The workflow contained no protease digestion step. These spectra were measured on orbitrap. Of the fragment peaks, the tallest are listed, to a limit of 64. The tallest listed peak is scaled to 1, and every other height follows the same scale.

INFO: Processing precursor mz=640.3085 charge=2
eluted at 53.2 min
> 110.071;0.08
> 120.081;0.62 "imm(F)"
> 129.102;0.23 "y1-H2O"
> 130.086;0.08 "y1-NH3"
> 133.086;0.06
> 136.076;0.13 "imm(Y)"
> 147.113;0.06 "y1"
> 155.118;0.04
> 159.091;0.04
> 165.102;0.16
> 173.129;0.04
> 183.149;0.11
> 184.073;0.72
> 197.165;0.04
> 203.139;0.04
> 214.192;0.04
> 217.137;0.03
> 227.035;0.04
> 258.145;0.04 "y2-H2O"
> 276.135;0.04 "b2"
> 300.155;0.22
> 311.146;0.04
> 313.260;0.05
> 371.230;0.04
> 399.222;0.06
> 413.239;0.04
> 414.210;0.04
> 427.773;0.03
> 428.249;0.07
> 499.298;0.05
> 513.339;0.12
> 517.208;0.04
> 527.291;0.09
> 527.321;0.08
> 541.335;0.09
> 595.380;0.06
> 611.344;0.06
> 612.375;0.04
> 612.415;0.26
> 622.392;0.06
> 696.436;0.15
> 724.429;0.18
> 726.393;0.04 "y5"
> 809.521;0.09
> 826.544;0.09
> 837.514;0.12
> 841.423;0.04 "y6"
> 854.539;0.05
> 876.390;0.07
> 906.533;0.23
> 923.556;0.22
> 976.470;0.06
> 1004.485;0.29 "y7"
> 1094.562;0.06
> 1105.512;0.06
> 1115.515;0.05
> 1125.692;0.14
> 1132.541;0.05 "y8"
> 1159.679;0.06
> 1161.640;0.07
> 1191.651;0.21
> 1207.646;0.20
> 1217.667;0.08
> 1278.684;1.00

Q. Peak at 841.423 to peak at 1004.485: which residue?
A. The gap equals 163.062 and corresponds to tyrosine (Y), which has a residue mass of 163.063.

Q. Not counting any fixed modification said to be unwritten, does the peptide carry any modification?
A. Negative.

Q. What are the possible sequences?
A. FQYDRFFEK (prob. 99%)

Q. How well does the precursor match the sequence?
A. The error is -0.7 ppm relative to the theoretical m/z of 640.3089.